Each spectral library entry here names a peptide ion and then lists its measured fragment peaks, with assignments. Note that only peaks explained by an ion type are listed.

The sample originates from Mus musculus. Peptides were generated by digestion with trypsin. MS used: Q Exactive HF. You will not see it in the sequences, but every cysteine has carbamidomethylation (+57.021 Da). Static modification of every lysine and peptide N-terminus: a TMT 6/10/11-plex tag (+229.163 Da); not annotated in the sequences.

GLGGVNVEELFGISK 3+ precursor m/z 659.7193
120.081(32) [immonium F], 186.124(4) [internal-VN-CO], 201.123(4) [internal-IS], 214.119(6) [internal-VN], 229.118(9) [internal-VE], 230.170(37) [whole tag],
241.082(10) [internal-EE-H2O], 259.092(11) [internal-EE], 287.191(6) [b1], 372.280(4) [a2], 376.275(36) [y1], 400.275(8) [b2],
457.296(8) [b3], 463.307(63) [y2], 514.318(40) [b4], 576.391(13) [y3], 585.392(14) [a5], 613.387(36) [b5],
633.413(46) [y4], 699.434(6) [a6], 727.429(100) [b6], 780.481(15) [y5], 798.502(8) [a7], 826.498(20) [b7],
927.546(3) [a8], 955.540(18) [b8], 1056.586(5) [a9], 1084.583(22) [b9]
Probability: 0.99

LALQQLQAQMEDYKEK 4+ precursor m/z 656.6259
136.076(19) [immonium Y], 200.103(11) [internal-QA], 230.171(100) [whole tag], 315.260(14) [a1], 343.254(33) [b1], 376.276(51) [y1],
414.292(82) [b2], 499.381(11) [a3], 505.319(13) [y2], 513.324(32) [y4^2], 527.376(80) [b3], 570.838(12) [y5^2],
635.359(10) [y6^2], 700.879(13) [y7^2], 755.498(10) [a5], 756.396(9) [y8-NH3^2], 783.494(44) [b5], 800.427(21) [y9^2]
Probability: 0.99